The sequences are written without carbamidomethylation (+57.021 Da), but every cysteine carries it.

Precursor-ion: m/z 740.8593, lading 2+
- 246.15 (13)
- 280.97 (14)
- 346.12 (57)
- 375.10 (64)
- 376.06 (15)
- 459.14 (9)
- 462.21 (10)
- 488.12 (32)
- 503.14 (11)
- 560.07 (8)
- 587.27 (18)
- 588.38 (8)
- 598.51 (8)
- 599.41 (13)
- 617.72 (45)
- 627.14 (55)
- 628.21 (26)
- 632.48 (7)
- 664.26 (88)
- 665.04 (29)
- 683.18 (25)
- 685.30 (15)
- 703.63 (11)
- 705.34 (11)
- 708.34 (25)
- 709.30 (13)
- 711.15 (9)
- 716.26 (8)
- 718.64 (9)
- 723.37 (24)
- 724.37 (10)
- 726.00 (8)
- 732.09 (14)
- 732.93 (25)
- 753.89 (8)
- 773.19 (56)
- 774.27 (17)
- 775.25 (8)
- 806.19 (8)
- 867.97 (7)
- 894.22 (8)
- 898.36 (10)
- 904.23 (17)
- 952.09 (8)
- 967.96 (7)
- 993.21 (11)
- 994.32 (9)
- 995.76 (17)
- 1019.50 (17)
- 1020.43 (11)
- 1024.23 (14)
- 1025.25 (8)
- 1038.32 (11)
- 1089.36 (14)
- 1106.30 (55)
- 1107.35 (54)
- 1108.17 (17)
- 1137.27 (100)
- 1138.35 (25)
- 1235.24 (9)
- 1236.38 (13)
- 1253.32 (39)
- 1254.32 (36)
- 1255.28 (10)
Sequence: NLFSDMGEVLEAR, 0.99
Formula: C63H101N17O22S
Calculated mass: 1479.7028 Da
Explained intensity: 40%
Bonds covered: 9 of 12
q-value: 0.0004
Observed mass: 1479.704 Da
Fragment matches: 246.15 y2, 488.12 y4, 587.27 y5, 716.26 y6, 773.19 y7, 904.23 y8, 1019.50 y9, 1106.30 y10, 1253.32 y11, 627.14 y11++, 462.21 b4, 708.34 b6, 894.22 b8, 993.21 b9, 1236.38 y11-NH3, 560.07 b5-NH3, 375.10 y3 or b3, 1089.36 b10-NH3 or y10-NH3, 588.38 y5 M+1, 709.30 b6 M+1, 774.27 y7 M+1, 1020.43 y9 M+1, 1254.32 y11 M+1

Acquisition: Cleavage enzyme: trypsin. Peptide fragmentation: CID. Low-resolution MS/MS; allow 0.5 m/z on fragment masses.